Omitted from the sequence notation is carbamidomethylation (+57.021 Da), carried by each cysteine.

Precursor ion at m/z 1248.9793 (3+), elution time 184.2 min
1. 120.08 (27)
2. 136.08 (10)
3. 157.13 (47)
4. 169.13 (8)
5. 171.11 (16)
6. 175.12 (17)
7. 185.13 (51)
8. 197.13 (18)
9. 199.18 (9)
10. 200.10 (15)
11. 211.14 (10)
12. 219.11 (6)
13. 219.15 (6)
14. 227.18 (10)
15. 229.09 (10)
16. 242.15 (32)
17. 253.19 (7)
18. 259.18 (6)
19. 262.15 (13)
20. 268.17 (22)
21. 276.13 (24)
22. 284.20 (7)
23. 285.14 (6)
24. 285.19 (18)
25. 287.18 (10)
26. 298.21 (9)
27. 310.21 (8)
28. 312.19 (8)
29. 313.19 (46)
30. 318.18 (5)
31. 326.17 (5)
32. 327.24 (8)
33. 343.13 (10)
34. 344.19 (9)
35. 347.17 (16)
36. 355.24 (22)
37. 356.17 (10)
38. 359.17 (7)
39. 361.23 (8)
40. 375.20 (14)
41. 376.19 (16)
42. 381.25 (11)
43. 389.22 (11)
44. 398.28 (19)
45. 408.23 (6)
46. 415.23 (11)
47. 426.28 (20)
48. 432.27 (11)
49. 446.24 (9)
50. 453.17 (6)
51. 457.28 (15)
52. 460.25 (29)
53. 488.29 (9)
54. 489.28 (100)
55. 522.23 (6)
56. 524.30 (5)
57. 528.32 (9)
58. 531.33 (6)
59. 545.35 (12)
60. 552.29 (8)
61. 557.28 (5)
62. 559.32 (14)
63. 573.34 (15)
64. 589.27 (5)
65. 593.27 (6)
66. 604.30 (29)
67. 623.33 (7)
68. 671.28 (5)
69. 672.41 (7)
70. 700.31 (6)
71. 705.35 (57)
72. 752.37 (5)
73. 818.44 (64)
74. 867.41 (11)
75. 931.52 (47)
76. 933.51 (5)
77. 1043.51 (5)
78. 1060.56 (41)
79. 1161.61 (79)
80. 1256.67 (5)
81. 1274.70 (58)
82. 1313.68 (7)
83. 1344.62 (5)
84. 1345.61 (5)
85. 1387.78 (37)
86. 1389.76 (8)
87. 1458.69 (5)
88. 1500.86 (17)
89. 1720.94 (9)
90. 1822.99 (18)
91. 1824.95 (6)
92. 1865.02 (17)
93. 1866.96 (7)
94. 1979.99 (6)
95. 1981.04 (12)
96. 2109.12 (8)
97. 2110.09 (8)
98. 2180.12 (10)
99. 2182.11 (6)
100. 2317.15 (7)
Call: ALIGAFVNNNPVAFHAEDGSGYLLLTEILTDLNSR
ID confidence: almost certain
Mods: none
Calculated mass: 3743.9159 Da
Precursor mass error: +0.0 ppm
Matched intensity: 68%
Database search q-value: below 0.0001
Protein's organism: Proteus mirabilis
Observed mass: 3743.916 Da
Order taken from the database: A1-L2, A5-F6, N8-H15, A16-D18, G19-S20, G21-Y22
Assignments: imm(F) at 120.08; imm(Y) at 136.08; a(2) at 157.13; internal-PV-28 at 169.13; internal-IG at 171.11; y(1) at 175.12; b(2) at 185.13; internal-PV at 197.13; internal-LI-28 at 199.18; internal-AF at 219.11; internal-LI at 227.18; internal-NN at 229.09; internal-IGA at 242.15; y(2) at 262.15; internal-PVA at 268.17; internal-GAF at 276.13; internal-LIG at 284.20; internal-FH at 285.14; b(3) at 298.21; internal-AFV at 318.18; a(4) at 327.24; internal-NNN at 343.13; b(4) at 355.24; internal-AFH at 356.17; y(3)-17 at 359.17; internal-GAFV at 375.20; y(3) at 376.19; internal-IGAF at 389.22; internal-PVAF at 415.23; internal-HAED at 453.17; y(4) at 489.28; a(6) at 545.35; b(6) at 573.34; y(5) at 604.30; internal-PVAFHA at 623.33; b(7) at 672.41; y(6) at 705.35; y(7) at 818.44; y(8) at 931.52; y(9) at 1060.56; y(10) at 1161.61; y(11)-18 at 1256.67; y(11) at 1274.70; y(12) at 1387.78; y(13) at 1500.86; y(15) at 1720.94; y(17) at 1865.02; y(20) at 2180.12

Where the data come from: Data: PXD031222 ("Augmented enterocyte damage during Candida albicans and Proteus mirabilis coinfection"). The study covers Candida albicans and Proteus mirabilis HI4320. Conditions of this sample: strain: HI4320; medium: KBM cell culture medium; treatment: none (unconditioned medium); time: 5 h. Peptides were produced with trypsin as the protease. Mass spectrometer used: Q Exactive HF.